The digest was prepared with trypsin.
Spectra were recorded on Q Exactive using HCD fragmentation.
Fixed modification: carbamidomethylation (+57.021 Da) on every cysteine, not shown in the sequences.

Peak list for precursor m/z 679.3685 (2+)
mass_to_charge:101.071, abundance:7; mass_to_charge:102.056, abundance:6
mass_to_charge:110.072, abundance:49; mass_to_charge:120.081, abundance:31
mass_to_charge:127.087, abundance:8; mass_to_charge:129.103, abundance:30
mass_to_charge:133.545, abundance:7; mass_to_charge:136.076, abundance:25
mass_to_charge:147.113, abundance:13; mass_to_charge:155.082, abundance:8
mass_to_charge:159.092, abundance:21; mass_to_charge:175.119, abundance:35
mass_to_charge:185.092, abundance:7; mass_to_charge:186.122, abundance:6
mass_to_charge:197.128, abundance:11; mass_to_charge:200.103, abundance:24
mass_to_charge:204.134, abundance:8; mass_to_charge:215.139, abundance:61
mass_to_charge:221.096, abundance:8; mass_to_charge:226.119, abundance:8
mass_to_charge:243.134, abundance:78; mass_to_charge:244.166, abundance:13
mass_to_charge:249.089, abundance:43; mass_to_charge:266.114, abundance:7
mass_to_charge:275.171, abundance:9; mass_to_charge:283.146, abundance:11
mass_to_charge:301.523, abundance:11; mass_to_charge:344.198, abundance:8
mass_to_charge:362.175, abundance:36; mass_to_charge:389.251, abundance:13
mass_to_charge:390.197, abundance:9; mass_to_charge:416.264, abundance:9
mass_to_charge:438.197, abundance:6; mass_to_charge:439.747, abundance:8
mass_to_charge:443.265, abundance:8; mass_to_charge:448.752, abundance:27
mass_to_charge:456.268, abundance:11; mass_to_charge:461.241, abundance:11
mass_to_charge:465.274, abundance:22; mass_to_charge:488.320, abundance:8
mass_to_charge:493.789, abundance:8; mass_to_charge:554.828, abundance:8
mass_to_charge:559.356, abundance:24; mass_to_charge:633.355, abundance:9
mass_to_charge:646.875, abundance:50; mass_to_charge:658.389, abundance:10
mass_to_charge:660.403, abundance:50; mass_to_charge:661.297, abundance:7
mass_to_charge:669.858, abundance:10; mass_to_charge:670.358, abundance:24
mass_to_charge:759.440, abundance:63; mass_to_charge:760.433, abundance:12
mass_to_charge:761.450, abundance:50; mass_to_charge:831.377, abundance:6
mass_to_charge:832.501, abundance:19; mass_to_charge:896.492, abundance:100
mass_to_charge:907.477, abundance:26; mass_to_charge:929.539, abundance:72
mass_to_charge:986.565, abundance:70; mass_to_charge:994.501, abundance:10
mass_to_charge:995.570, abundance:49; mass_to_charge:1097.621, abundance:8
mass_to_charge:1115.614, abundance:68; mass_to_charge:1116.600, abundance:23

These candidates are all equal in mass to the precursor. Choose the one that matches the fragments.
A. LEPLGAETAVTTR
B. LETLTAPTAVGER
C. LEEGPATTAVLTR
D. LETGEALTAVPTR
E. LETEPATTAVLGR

Chosen: C (LEEGPATTAVLTR). Matched b and y ions stand at 3 for A, 3 for B, 12 for C, 3 for D and 4 for E.

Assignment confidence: 99%
Peak assignments:
  102.056 Imm-E
  127.087 int. GP-CO
  155.082 int. GP
  175.119 y1
  215.139 a2
  226.119 int. GPA
  243.134 b2
  389.251 y3
  456.268 y9-H2O++
  465.274 y9++
  488.320 y4
  493.789 y10++
  559.356 y5
  660.403 y6
  670.358 precursor-H2O++
  761.450 y7
  929.539 y9
  986.565 y10
  1115.614 y11